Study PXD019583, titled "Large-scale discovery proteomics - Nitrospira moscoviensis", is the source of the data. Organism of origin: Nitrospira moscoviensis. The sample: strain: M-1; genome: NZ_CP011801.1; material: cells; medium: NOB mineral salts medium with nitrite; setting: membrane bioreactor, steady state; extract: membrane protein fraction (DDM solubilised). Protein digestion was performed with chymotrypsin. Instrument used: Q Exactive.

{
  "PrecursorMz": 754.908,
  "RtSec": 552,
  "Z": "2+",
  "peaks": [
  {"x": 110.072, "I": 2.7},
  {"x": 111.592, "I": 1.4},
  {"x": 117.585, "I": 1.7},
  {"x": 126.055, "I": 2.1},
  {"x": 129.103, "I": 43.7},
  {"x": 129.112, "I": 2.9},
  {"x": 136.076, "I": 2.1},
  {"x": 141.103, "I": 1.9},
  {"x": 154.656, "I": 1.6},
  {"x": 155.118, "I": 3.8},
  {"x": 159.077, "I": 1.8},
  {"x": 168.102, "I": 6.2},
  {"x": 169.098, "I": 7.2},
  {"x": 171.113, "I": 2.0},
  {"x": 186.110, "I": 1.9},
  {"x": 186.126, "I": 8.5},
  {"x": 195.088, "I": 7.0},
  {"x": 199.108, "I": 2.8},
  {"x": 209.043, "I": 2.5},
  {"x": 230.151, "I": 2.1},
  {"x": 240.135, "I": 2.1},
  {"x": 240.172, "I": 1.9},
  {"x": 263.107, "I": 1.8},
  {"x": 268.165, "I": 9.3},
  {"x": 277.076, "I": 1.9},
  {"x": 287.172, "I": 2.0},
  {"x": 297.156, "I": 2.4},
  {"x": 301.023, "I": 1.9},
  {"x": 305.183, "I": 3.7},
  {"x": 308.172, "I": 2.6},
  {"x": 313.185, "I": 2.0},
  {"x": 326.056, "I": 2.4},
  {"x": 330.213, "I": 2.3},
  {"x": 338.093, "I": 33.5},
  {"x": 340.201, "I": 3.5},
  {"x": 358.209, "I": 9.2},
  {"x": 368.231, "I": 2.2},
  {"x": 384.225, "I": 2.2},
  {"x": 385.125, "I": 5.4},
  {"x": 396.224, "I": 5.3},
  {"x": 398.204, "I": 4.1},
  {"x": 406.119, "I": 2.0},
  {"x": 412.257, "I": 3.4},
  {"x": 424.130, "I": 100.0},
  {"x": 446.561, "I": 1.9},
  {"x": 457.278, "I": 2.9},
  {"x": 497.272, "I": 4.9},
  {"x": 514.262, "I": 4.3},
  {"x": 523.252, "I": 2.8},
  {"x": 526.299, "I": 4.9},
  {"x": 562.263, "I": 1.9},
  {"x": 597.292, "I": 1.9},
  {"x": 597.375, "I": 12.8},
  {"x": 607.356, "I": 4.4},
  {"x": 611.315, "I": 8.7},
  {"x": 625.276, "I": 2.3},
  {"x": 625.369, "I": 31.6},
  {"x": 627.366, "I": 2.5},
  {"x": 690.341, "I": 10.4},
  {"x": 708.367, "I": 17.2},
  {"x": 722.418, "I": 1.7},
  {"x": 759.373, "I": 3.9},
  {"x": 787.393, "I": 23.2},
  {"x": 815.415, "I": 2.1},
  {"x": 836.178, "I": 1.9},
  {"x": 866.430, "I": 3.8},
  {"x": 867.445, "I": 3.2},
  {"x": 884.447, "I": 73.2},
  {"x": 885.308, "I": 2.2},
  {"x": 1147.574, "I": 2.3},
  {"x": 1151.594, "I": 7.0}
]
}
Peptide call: KTGAPAVPPPSGSGKSA (0.99)
Mods: none; Formula: C65H109N19O22; Matched intensity: 40%; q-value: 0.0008; Protein match: Large ribosomal subunit protein bL17 (rplQ, A0A0K2GAN0); Protein's organism: Nitrospira moscoviensis; Observed mass: 1507.801 Da; Residues whose order the peaks leave open: K1-T2, P5-A6, P10-G14, K15-A17
Ion assignments: y2-18 = 159.08; b2 = 230.15; int APA = 240.14; int PAV = 268.17; b3 = 287.17; int GAPA = 297.16; y3 = 305.18; a4 = 330.21; b4-18 = 340.20; b4 = 358.21; int PSGSGK = 514.26; int PPPSGS = 523.25; b6 = 526.30; a7 = 597.38; b7-18 = 607.36; b7 = 625.37; y8 = 690.34; b8 = 722.42; y9 = 787.39; y10-18 = 866.43; y10 = 884.45; y13 = 1151.59